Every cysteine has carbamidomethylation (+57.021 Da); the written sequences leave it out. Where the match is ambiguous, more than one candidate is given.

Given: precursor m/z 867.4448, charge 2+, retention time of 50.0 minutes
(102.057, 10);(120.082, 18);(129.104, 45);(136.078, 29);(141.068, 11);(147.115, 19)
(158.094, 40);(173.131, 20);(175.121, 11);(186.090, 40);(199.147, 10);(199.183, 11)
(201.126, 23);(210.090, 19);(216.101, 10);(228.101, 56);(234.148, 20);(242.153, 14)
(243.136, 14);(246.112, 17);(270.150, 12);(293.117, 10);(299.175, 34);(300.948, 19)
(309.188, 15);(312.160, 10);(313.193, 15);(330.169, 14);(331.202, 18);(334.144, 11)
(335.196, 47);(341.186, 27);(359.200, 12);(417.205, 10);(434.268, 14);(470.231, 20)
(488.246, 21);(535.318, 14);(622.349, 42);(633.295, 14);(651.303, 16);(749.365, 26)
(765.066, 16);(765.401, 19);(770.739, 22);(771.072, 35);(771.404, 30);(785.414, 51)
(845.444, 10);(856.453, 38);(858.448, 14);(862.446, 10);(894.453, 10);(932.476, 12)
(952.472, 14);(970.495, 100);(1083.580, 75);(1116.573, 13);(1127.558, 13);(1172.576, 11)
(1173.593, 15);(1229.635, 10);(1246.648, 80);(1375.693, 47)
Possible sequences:
* ASSLEYLNAYSTVTSK (secure)
PTMs: none; Chemical formula: C76H120N18O28; Calculated monoisotopic mass: 1732.8519 Da; Precursor error: +13.3 ppm; Share of listed intensity explained: 71%; Cleavages seen: 13 of 15; Source protein: Exonuclease domain-containing protein (RAK27_09475, A0AAW9JTM4); Residues: 178-193; Neutral mass: 1732.875 Da; Order not fixed by the main ion series: A1-S3
Interpreted peaks:
(102.057, 10) (imm E);(120.082, 18) (none);(129.104, 45) (y(1)-H2O);(136.078, 29) (imm Y);(141.068, 11) (b(2)-H2O);(147.115, 19) (y(1))
(158.094, 40) (int NA-CO);(173.131, 20) (int SL-CO);(175.121, 11) (none);(186.090, 40) (int NA);(199.147, 10) (none);(199.183, 11) (none)
(201.126, 23) (int SL);(210.090, 19) (none);(216.101, 10) (none);(228.101, 56) (b(3)-H2O);(234.148, 20) (y(2));(242.153, 14) (none)
(243.136, 14) (int LE);(246.112, 17) (b(3));(270.150, 12) (none);(293.117, 10) (int EY);(299.175, 34) (int LNA);(300.948, 19) (none)
(309.188, 15) (none);(312.160, 10) (int SLE-H2O);(313.193, 15) (none);(330.169, 14) (int SLE);(331.202, 18) (a(4));(334.144, 11) (none)
(335.196, 47) (y(3));(341.186, 27) (b(4)-H2O);(359.200, 12) (b(4));(417.205, 10) (int SSLE);(434.268, 14) (y(4));(470.231, 20) (b(5)-H2O)
(488.246, 21) (b(5));(535.318, 14) (y(5));(622.349, 42) (y(6));(633.295, 14) (b(6)-H2O);(651.303, 16) (b(6));(749.365, 26) (none)
(765.066, 16) (none);(765.401, 19) (none);(770.739, 22) (none);(771.072, 35) (none);(771.404, 30) (none);(785.414, 51) (y(7))
(845.444, 10) (none);(856.453, 38) (y(8));(858.448, 14) (precursor-H2O 2+);(862.446, 10) (none);(894.453, 10) (none);(932.476, 12) (none)
(952.472, 14) (none);(970.495, 100) (y(9));(1083.580, 75) (y(10));(1116.573, 13) (none);(1127.558, 13) (none);(1172.576, 11) (none)
(1173.593, 15) (none);(1229.635, 10) (none);(1246.648, 80) (y(11));(1375.693, 47) (y(12))

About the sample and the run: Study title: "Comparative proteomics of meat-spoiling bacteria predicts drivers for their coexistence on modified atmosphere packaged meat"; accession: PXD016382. Conditions of this sample: material: bacterial cells; medium: meat simulation medium; time: exponential growth phase. Proteolysis: trypsin. The instrument in this experiment was Q Exactive HF-X; ions were fragmented by HCD.